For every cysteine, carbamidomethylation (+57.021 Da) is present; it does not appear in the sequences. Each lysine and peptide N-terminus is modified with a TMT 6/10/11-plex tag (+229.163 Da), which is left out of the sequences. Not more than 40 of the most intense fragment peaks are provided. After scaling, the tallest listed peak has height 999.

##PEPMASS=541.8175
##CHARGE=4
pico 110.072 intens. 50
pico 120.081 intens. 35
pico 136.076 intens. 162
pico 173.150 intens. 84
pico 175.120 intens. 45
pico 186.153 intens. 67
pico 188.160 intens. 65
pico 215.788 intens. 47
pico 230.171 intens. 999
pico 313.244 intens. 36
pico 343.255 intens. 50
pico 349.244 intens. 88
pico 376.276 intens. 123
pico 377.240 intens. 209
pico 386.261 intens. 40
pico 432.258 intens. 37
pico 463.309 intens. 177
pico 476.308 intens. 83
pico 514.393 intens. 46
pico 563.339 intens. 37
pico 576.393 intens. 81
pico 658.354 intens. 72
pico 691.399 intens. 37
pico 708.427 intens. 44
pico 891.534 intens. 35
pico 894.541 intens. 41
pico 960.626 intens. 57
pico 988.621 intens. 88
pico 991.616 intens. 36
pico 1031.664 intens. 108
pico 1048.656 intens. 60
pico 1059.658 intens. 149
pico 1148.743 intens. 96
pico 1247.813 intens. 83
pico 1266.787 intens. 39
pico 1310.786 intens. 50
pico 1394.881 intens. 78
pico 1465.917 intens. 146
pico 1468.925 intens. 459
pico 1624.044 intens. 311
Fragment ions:
175.120,y1 +R
432.258,y4 +GSI
658.354,y6 +PE
988.621,b6
1059.658,b7 +A
1310.786,b10 +PPG
960.626,a6
1031.664,a7
230.171,cleaved tag
Candidate: SLGKGSAPPGPVPEGSIR (high)
Modifications: only the fixed ones
Chemical formula: C90[13C]8H164N24[15N]2O28
Matched intensity: 35%
Backbone bonds with an ion: 6 of 17
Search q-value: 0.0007
Order taken from the database: S1-S6, P8-G10, P11-V12, P13-E14, G15-I17

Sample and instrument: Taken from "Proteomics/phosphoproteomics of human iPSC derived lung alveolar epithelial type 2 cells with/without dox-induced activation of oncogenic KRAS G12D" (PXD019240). The sample comes from Homo sapiens. Experimental condition: strain: iPSC line with NKX2-1 GFP and SFTPC tdTomato reporters; material: iPSC-derived alveolar epithelial type 2 cells; genotype: doxycycline-inducible KRAS G12D in AAVS1; extract: whole proteome; tmt mix: doxycycline vs vehicle. Proteolysis: trypsin. Run on Q Exactive HF-X. Fragment m/z values are singly charged equivalents where a charge could be assigned, and as recorded otherwise.